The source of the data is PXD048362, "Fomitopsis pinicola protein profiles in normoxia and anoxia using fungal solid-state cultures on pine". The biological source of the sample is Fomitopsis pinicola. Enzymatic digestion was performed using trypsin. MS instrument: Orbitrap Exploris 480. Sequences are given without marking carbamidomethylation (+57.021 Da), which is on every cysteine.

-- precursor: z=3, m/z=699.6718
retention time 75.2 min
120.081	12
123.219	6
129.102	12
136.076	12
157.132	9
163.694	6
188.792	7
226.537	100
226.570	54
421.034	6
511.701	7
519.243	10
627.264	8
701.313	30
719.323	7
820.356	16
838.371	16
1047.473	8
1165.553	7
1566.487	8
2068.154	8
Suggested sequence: HIASGADDALVNIWDAESGR 0.60
Ion assignments: y5 (519.243); y7 (820.356); b9 (838.371); y9 (1047.473)